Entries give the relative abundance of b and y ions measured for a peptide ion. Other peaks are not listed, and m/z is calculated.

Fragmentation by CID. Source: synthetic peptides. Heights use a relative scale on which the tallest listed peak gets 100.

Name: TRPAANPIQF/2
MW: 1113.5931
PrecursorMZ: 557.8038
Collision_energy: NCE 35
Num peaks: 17
166.09 3 y(1)
258.16 3 b(2)
294.14 21 y(2)
355.21 13 b(3)
411.24 32 b(8)^2+
426.25 3 b(4)
475.26 100 b(9)^2+
497.28 9 b(5)
504.28 22 y(4)
507.28 2 y(9)^2+
611.33 37 b(6)
618.32 6 y(5)
689.36 1 y(6)
708.38 1 b(7)
821.46 49 b(8)
857.45 4 y(8)
949.52 8 b(9)

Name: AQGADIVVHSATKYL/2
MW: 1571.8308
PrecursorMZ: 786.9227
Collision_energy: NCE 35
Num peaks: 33
257.12 2 b(3)
295.17 6 y(2)
328.16 2 b(4)
410.22 1 y(7)^2+
423.26 8 y(3)
443.19 6 b(5)
509.29 1 y(9)^2+
524.31 8 y(4)
525.27 6 b(11)^2+
556.27 7 b(6)
575.80 2 b(12)^2+
595.34 8 y(5)
623.35 4 y(11)^2+
639.84 26 b(13)^2+
655.34 14 b(7)
658.86 3 y(12)^2+
682.38 17 y(6)
687.37 28 y(13)^2+
721.38 100 b(14)^2+
751.40 4 y(14)^2+
754.41 13 b(8)
819.44 32 y(7)
891.47 22 b(9)
918.50 29 y(8)
978.50 9 b(10)
1017.57 25 y(9)
1049.54 17 b(11)
1130.66 14 y(10)
1150.59 28 b(12)
1245.68 10 y(11)
1278.68 15 b(13)
1316.72 2 y(12)
1373.74 15 y(13)

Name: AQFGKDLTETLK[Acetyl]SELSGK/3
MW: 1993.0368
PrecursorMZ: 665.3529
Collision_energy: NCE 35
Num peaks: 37
200.10 5 b(2)
204.13 9 y(2)
291.17 40 y(3)
347.17 6 b(3)
395.72 11 y(7)^2+
404.19 18 b(4)
431.23 4 b(8)^2+
452.26 10 y(8)^2+
495.75 9 b(9)^2+
502.78 17 y(9)^2+
532.29 10 b(5)
533.29 28 y(5)
546.27 22 b(10)^2+
567.31 6 y(10)^2+
602.81 25 b(11)^2+
617.83 4 y(11)^2+
620.33 99 y(6)
647.31 30 b(6)
674.37 3 y(12)^2+
687.87 41 b(12)^2+
731.89 24 y(13)^2+
760.40 7 b(7)
790.43 79 y(7)
795.93 35 y(14)^2+
824.44 15 y(15)^2+
852.45 100 b(15)^2+
861.45 8 b(8)
895.96 90 b(16)^2+
897.98 77 y(16)^2+
903.51 14 y(8)
924.47 11 b(17)^2+
962.01 1 y(17)^2+
990.49 11 b(9)
1004.56 7 y(9)
1091.54 8 b(10)
1133.60 2 y(10)
1204.62 6 b(11)

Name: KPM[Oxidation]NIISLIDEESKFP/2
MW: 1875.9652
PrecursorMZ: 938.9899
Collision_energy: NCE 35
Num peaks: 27
457.26 2 b(8)^2+
478.27 1 y(4)
582.79 2 y(10)^2+
600.32 2 b(5)
639.33 1 y(11)^2+
695.88 2 y(12)^2+
700.36 2 b(12)^2+
713.40 4 b(6)
736.35 5 y(6)
743.88 2 b(13)^2+
752.90 1 y(13)^2+
800.43 4 b(7)
807.92 14 b(14)^2+
826.42 7 y(14)^2+
851.38 4 y(7)
874.94 5 y(15)^2+
881.46 100 b(15)^2+
913.52 6 b(8)
1026.60 9 b(9)
1141.63 6 b(10)
1164.58 2 y(10)
1270.67 3 b(11)
1277.66 1 y(11)
1399.71 9 b(12)
1486.75 6 b(13)
1614.84 3 b(14)
1651.82 1 y(14)

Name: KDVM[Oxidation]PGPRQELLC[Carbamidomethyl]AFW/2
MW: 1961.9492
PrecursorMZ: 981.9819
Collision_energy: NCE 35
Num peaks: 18
352.17 5 y(2)
490.23 5 b(4)
583.23 5 y(4)
690.87 6 b(12)^2+
696.32 2 y(5)
737.37 5 y(12)^2+
770.88 18 b(13)^2+
806.40 35 b(14)^2+
809.40 2 y(6)
860.42 5 y(14)^2+
879.94 100 b(15)^2+
897.46 2 b(8)
1154.56 5 b(10)
1267.65 5 b(11)
1319.66 3 y(10)
1380.73 14 b(12)
1473.73 18 y(12)
1719.83 3 y(14)

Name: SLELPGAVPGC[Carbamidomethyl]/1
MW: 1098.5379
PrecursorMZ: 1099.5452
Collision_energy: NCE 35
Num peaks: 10
333.12 2 y(3)
432.19 3 y(4)
657.30 20 y(7)
668.36 4 b(7)
767.43 100 b(8)
770.39 5 y(8)
864.48 1 b(9)
899.43 1 y(9)
921.50 3 b(10)
1012.51 3 y(10)

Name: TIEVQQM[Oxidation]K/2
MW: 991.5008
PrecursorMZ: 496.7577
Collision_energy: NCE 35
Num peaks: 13
215.14 23 b(2)
294.15 2 y(2)
344.18 12 b(3)
389.69 7 y(6)^2+
422.21 9 y(3)
443.25 9 b(4)
446.23 4 y(7)^2+
550.27 15 y(4)
571.31 3 b(5)
649.33 29 y(5)
699.37 1 b(6)
778.38 100 y(6)
846.40 4 b(7)

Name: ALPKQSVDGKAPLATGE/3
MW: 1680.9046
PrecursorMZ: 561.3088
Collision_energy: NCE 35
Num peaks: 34
185.13 6 b(2)
205.08 13 y(2)
205.64 2 b(4)^2+
306.13 15 y(3)
362.72 4 b(7)^2+
377.17 4 y(4)
410.28 3 b(4)
420.23 4 b(8)^2+
422.23 2 y(9)^2+
448.75 2 b(9)^2+
479.75 14 y(10)^2+
490.25 2 y(5)
512.79 14 b(10)^2+
529.28 8 y(11)^2+
538.33 11 b(5)
548.31 13 b(11)^2+
572.80 3 y(12)^2+
587.30 7 y(6)
596.84 4 b(12)^2+
625.37 4 b(6)
636.83 1 y(13)^2+
653.38 20 b(13)^2+
658.34 7 y(7)
688.90 82 b(14)^2+
700.87 3 y(14)^2+
724.44 7 b(7)
739.42 100 b(15)^2+
749.40 84 y(15)^2+
767.93 56 b(16)^2+
786.44 3 y(8)
839.46 3 b(8)
843.46 3 y(9)
896.48 1 b(9)
958.48 7 y(10)

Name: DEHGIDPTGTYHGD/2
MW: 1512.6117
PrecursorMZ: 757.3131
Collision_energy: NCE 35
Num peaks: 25
328.13 8 y(3)
382.14 9 b(3)
382.66 2 b(7)^2+
424.18 3 y(8)^2+
439.16 11 b(4)
491.19 4 y(4)
538.24 1 y(10)^2+
552.24 19 b(5)
592.24 3 y(5)
593.75 4 b(11)^2+
635.28 68 y(12)^2+
649.26 13 y(6)
662.28 25 b(12)^2+
667.27 70 b(6)
690.79 41 b(13)^2+
699.80 31 y(13)^2+
750.31 1 y(7)
847.36 100 y(8)
865.37 3 b(8)
922.39 3 b(9)
962.39 30 y(9)
1023.44 4 b(10)
1075.47 6 y(10)
1132.49 24 y(11)
1186.50 9 b(11)